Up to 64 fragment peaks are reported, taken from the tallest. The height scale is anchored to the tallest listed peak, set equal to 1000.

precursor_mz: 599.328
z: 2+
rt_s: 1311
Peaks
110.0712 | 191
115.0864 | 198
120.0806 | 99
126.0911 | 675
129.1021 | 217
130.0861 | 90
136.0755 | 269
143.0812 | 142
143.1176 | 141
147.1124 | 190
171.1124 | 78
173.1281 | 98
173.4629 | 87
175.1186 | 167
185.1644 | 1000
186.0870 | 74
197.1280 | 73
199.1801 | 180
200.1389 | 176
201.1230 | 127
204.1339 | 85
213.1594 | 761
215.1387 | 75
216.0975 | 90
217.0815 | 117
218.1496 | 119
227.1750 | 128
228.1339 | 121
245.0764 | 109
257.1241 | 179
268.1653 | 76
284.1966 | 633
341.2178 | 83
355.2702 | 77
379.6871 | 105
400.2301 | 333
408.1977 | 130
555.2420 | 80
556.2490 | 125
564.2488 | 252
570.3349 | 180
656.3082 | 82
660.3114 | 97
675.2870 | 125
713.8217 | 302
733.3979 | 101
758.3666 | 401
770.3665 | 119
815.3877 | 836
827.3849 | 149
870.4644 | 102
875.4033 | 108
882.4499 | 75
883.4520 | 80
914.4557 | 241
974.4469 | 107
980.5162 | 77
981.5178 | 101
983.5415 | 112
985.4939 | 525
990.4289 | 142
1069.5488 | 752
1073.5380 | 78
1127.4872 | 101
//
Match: VIAVGPGGEVDGK
Assignment confidence: 0.99
Molecular formula: C52H88N14O18
Theoretical neutral mass: 1196.6401 Da
Intensity explained: 42%
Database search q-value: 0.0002
Order taken from the database: V1-I2, P6-D11
Annotated peaks: 129.1021: y1-18 | 130.0861: y1-17 | 147.1124: y1 | 185.1644: a2 | 204.1339: y2 | 213.1594: b2 | 228.1339: internal AVG | 284.1966: b3 | 341.2178: internal IAVG | 379.6871: y8^2+ | 408.1977: y9^2+ | 555.2420: internal PGGEVD | 758.3666: y8 | 815.3877: y9 | 914.4557: y10 | 985.4939: y11

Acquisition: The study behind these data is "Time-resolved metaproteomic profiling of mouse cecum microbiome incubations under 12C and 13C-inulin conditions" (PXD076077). Digestion was done with trypsin. Instrument used: Orbitrap Fusion. Fragmentation used: HCD.